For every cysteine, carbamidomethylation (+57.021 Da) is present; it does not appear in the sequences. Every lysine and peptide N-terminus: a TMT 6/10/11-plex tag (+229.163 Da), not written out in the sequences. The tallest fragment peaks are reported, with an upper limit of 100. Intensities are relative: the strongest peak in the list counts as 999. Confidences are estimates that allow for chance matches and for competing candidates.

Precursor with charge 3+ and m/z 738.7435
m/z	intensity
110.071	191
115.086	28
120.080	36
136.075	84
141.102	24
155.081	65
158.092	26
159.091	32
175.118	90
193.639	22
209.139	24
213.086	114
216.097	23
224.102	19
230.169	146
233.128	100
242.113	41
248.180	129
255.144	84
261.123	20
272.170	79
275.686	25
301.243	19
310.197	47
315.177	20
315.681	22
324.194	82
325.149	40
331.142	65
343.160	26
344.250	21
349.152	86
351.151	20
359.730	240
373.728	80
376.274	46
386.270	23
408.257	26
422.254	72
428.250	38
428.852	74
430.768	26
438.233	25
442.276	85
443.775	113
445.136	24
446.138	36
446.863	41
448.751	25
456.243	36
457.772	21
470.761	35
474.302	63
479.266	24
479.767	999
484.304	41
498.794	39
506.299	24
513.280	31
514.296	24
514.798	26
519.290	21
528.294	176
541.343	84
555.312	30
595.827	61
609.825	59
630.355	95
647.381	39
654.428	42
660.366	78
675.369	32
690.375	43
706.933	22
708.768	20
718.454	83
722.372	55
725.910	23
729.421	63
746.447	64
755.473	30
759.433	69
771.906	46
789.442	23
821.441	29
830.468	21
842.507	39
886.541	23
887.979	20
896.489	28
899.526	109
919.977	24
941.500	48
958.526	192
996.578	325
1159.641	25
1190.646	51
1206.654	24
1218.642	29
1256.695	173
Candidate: RFNVPDPYPGSTLVGLPR (high)
Modified residues: only the fixed ones | Chemical formula: C99[13C]4H161N26[15N]O27 | Monoisotopic mass: 2213.2160 Da | Precursor mass error: -3.3 ppm | Bond coverage: 15 of 17 | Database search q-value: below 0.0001 | Organism: Mus musculus | Observed mass: 2213.209 Da
Fragment annotation: 479.767 [b6^2]; 996.578 [y10]; 958.526 [b6]; 528.294 [b7^2]; 1256.695 [y12]; 230.169 [cleaved tag]; 213.086 [int. PD]; 899.526 [y9]; 233.128 [int. PY-CO]; 630.355 [b3-NH3]; 175.118 [y1]; 442.276 [y4]; 255.144 [y2-NH3]; 136.075 [immonium Y]; 541.343 [y5]; 718.454 [a4]; 324.194 [b3^2]; 373.728 [b4^2]; 272.170 [y2]; 422.254 [b5^2]; 155.081 [int. PG]; 746.447 [b4]; 729.421 [b4-NH3]; 609.825 [b8^2]; 1190.646 [a8]; 941.500 [b6-NH3]; 654.428 [y6]; 242.113 [int. PGS]; 647.381 [b3]; 498.794 [y10^2]; 842.507 [y8]; 120.080 [immonium F]; 456.243 [int. PGSTL]; 470.761 [b6-H2O^2]; 755.473 [y7]; 555.312 [int. PGSTLV]; 1218.642 [b8]; 158.092 [y1-NH3]; 343.160 [int. PGST]; 1159.641 [y11]; 386.270 [b1]; 315.681 [b3-NH3^2]; 193.639 [b1^2]; 519.290 [b7-H2O^2]; 261.123 [int. PY]; 224.102 [int. PGS-H2O]

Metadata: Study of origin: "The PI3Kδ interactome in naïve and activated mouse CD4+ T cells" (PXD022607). The sample is from Mus musculus. Sample conditions: material: CD4+ T cell blasts; extract: streptavidin affinity purification; mixed: p110δ-AviTag vs control pull-down, unstimulated vs TCR-stimulated. The digesting enzyme was trypsin. The instrument was Q Exactive Plus, and the fragmentation method was HCD.